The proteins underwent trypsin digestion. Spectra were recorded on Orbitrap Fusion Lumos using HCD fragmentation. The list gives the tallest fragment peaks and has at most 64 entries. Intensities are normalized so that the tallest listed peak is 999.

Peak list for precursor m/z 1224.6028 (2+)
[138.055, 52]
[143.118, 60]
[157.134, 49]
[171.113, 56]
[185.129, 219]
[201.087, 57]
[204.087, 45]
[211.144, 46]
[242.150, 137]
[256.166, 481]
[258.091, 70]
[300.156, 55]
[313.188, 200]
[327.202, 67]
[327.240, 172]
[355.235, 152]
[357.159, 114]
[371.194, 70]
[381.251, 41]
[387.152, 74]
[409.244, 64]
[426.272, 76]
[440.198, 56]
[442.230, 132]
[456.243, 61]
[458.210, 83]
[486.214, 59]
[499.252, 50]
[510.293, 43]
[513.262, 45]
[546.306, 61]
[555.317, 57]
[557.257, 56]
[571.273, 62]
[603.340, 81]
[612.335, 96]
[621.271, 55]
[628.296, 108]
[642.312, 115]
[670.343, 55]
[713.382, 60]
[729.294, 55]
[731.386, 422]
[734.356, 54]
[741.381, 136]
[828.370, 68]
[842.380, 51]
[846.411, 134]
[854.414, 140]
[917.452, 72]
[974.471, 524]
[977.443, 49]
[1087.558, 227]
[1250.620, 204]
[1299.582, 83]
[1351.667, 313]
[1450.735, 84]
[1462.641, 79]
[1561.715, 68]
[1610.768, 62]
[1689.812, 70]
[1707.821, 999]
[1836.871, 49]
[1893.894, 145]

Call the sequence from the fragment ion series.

The precursor ion at m/z 1224.6028 carries charge 2+, so its neutral mass is 2447.191 Da.

y-ion series, C-terminus onward, starting at 19.018 (water plus a proton):
y ion 409.244: +390.226 = a stretch of undetermined residues
y ion 546.306: +137.062 = H
y ion 731.386: +185.080 = perhaps A + N, or G + Q (order unknown)
y ion 846.411: +115.025 = D
y ion 917.452: +71.041 = A
y ion 974.471: +57.019 = G
y ion 1087.558: +113.087 = L/I
y ion 1250.620: +163.062 = Y
y ion 1351.667: +101.047 = T
y ion 1450.735: +99.068 = V
y ion 1610.768: +160.033 = C(+57.02)
y ion 1707.821: +97.053 = P
y ion 1836.871: +129.050 = E
y ion 1893.894: +57.023 = G
What remains between the final y ion and the whole peptide (MH+)? 554.30 = a stretch of undetermined residues

b ladder, read from the N-terminal end, beginning with a proton (1.007):
b2 185.129: +184.122 = perhaps A + L/I (order unknown)
b3 256.166: +71.037 = A
b4 355.235: +99.069 = V
b5 426.272: +71.037 = A
b6 555.317: +129.045 = E
b7 612.335: +57.018 = G
b8 741.381: +129.046 = E

Putting the steps together: [184.122 Da]AVAEGEPC(cam)VTYLGAD[185.080 Da]H[390.226 Da]. This is not a full sequence. L is written for L/I.

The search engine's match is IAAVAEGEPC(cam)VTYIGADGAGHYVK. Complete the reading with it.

Gap 184.122 -> IA (184.121)
Gap 185.080 -> GAG (185.080)
Gap 390.226 -> YVK (390.227)
Calculated mass 2447.179 Da; observed 2447.191 Da.

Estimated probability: 99%
Peak identities:
- y3, 409.244
- y4, 546.306
- y7, 731.386
- y8, 846.411
- y9, 917.452
- y10, 974.471
- y11, 1087.558
- y12, 1250.620
- y13, 1351.667
- y14, 1450.735
- y15, 1610.768
- y16, 1707.821
- y16^2, 854.414
- y17, 1836.871
- y18, 1893.894
- b2, 185.129
- b3, 256.166
- b4, 355.235
- b5, 426.272
- b6, 555.317
- b7, 612.335
- b8, 741.381
- y16-H2O, 1689.812
- a2, 157.134
- a4, 327.240
- a8, 713.382
- internal AV-CO, 143.118
- internal AV, 171.113
- internal AE, 201.087
- internal AAV, 242.150
- internal PC(cam), 258.091
- internal VAE, 300.156
- internal AAVA, 313.188
- internal PC(cam)V, 357.159
- internal AVAE, 371.194
- internal AEGE, 387.152
- internal PC(cam)VT, 458.210
- internal PC(cam)VTY, 621.271
- internal PC(cam)VTYI, 734.356